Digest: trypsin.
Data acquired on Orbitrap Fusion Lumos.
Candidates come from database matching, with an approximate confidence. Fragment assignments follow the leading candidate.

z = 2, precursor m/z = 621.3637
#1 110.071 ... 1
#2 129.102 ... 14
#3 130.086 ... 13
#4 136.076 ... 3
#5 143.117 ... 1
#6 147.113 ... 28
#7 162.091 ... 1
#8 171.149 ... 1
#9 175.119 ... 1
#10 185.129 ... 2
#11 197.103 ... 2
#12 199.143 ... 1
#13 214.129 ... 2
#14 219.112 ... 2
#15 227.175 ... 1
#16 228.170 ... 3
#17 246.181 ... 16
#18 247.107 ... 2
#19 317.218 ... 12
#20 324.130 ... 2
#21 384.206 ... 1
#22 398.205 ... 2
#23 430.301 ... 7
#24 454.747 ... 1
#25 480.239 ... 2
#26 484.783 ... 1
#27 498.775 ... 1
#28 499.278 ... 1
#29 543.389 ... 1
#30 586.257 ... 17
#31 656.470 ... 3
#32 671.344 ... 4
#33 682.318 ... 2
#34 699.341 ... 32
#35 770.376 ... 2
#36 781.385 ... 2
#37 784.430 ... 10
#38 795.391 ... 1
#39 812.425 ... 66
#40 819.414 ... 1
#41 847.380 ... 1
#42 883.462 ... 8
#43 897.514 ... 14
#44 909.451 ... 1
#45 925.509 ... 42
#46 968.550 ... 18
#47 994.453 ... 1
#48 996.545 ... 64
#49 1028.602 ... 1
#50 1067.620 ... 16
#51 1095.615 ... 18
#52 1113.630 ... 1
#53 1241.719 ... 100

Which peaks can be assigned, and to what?
y1 +K at 147.113; y2 +V at 246.181; y3 +A at 317.218; y4 +L at 430.301; y5 +I at 543.389; y6 +L at 656.470; y9 +EQD at 1028.602; b2 +GR at 214.129; b5 +EQD at 586.257; b6 +L at 699.341; b7 +I at 812.425; b8 +L at 925.509; b9 +A at 996.545; b9++ at 498.775; b10 +V at 1095.615; y1-H2O at 129.102; y1-NH3 at 130.086; y2-H2O at 228.170; b2-NH3 at 197.103; b6-NH3 at 682.318; b7-NH3 at 795.391; b7-NH3++ at 398.205; b8-NH3++ at 454.747; a6 at 671.344; a7 at 784.430; a8 at 897.514; a9 at 968.550; a10 at 1067.620; precursor at 1241.719; int(LA) at 185.129; int(LI) at 227.175; b9++ M+1 at 499.278

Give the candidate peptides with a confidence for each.
GREQDLILAVK
Reliability: 99%

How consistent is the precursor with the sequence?
Calculation gives m/z 621.3642, hence an error of -0.9 ppm.

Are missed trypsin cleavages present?
Cleavage was missed after R2, for a total of 1.